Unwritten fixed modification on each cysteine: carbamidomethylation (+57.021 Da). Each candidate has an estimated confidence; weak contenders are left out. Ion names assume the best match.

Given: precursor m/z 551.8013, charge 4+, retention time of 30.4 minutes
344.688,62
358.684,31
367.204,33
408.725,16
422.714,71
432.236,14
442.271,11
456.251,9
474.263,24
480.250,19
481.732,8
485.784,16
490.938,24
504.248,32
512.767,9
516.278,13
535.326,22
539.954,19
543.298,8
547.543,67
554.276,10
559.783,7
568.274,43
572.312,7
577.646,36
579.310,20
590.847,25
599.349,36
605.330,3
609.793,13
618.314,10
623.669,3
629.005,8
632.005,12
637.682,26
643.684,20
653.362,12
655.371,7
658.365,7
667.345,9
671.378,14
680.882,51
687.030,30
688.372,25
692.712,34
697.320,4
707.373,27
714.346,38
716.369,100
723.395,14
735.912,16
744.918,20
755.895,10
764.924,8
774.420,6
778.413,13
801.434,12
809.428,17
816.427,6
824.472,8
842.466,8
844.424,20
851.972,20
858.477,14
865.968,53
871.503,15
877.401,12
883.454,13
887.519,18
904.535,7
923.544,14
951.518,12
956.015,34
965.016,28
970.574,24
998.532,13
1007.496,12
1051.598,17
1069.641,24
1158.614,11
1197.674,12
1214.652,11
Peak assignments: 474.26 is y4, 658.37 is y6 +AL, 871.50 is y8 +GR, 970.57 is y9 +V, 485.78 is y9 2+, 1069.64 is y10 +V, 535.33 is y10 2+, 1197.67 is y11 +Q, 599.35 is y11 2+, 680.88 is y12 2+ +Y, 744.92 is y13 2+ +Q, 692.71 is y17 3+, 432.24 is b4, 579.31 is b5 +F, 716.37 is b6 +H, 358.68 is b6 2+, 844.42 is b7 +Q, 422.71 is b7 2+, 1007.50 is b8 +Y, 504.25 is b8 2+, 568.27 is b9 2+ +Q, 667.35 is b11 2+ +VV, 516.28 is b13 3+ +GR, 809.43 is b14 2+ +A, 539.95 is b14 3+, 865.97 is b15 2+ +L, 577.65 is b15 3+, 965.02 is b17 2+ +PT, 643.68 is b17 3+, 456.25 is y4-H2O, 590.85 is y11-NH3 2+, 735.91 is y13-H2O 2+, 956.02 is b17-H2O 2+, 688.37 is a6, 816.43 is a7, 547.54 is p-NH3 4+
Peptide: GAFRFHQYQVVGRALPTEK, firm
Molecular formula: C101H154N30O26; Calculated monoisotopic mass: 2203.1651 Da; Mass error: +5.0 ppm; Intensity explained: 60%; Bonds covered: 13 of 18; Order taken from the database: G1-A2, F3-R4, G12-R13, P16-T17, E18-K19

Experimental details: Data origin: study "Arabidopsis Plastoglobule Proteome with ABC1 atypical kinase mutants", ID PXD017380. The biological source of the sample is Arabidopsis thaliana. The sample: strain: Col-0; time: 2.5 weeks growth; medium: soil, 16 hour photoperiod. The proteins had been digested by trypsin. The experiment used Q Exactive as its mass spectrometer.